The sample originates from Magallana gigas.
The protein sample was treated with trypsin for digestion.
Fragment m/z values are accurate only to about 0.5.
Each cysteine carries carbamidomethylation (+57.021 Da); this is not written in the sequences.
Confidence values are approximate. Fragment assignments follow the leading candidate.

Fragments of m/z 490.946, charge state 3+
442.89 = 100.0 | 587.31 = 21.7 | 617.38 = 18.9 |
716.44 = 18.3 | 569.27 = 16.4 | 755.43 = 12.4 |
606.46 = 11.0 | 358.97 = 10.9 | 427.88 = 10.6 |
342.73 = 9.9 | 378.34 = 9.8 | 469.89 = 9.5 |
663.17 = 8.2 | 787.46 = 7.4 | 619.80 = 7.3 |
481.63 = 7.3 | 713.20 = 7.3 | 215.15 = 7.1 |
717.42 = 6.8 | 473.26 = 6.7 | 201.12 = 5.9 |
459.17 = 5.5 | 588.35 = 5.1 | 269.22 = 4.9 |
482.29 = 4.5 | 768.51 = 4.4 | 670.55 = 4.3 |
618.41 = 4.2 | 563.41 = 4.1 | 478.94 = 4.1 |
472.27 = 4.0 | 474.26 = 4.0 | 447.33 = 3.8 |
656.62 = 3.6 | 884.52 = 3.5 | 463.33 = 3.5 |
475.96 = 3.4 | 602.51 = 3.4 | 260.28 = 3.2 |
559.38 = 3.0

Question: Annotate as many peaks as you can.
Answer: 260.28 y2 | 617.38 y5 | 716.44 y6 | 358.97 y6++ | 787.46 y7 | 884.52 y8 | 442.89 y8++ | 563.41 y11++ | 619.80 y12++ | 670.55 y13++ | 459.17 b4 | 587.31 b6 | 342.73 b7++ | 755.43 b8 | 378.34 b8++ | 427.88 b9++ | 606.46 b12++ | 663.17 b13++ | 215.15 b2-H2O | 569.27 b6-H2O | 559.38 a6 | 588.35 b6 iso1 | 618.41 y5 iso1 | 717.42 y6 iso1

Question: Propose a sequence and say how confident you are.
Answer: MTILGAPAVEEVIK
Chance of being right: 0.99

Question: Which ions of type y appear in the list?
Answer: y2, y5, y6, y7, y8, y11, y12 and y13.

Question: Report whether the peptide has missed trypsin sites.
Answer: None were missed.